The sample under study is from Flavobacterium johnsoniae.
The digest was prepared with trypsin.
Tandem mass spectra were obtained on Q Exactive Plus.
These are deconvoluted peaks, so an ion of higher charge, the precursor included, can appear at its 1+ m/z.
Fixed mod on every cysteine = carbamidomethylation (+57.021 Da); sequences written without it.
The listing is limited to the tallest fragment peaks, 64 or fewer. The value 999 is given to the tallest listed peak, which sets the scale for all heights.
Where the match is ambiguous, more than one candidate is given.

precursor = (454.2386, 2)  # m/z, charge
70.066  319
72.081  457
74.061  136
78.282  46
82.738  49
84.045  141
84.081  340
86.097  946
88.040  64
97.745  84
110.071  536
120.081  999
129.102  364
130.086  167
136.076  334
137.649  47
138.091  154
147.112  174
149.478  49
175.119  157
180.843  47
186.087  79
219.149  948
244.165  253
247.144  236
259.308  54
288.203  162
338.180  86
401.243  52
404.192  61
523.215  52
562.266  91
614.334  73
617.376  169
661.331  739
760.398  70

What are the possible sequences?
FVVGTCPK, 99%

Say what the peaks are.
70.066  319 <imm. P>
72.081  457 <imm. V>
74.061  136 <imm. T>
78.282  46 <unassigned>
82.738  49 <unassigned>
84.045  141 <unassigned>
84.081  340 <imm. K-NH3>
86.097  946 <unassigned>
88.040  64 <unassigned>
97.745  84 <unassigned>
110.071  536 <unassigned>
120.081  999 <imm. F>
129.102  364 <y1-H2O>
130.086  167 <y1-NH3>
136.076  334 <unassigned>
137.649  47 <unassigned>
138.091  154 <unassigned>
147.112  174 <y1>
149.478  49 <unassigned>
175.119  157 <unassigned>
180.843  47 <unassigned>
186.087  79 <unassigned>
219.149  948 <a2>
244.165  253 <y2>
247.144  236 <b2>
259.308  54 <unassigned>
288.203  162 <unassigned>
338.180  86 <unassigned>
401.243  52 <unassigned>
404.192  61 <y3>
523.215  52 <unassigned>
562.266  91 <y5>
614.334  73 <unassigned>
617.376  169 <unassigned>
661.331  739 <y6>
760.398  70 <y7>

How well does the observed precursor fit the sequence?
Calculated m/z 454.2389 implies an error of -0.7 ppm.

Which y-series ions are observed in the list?
y1, y2, y3, y5, y6 and y7.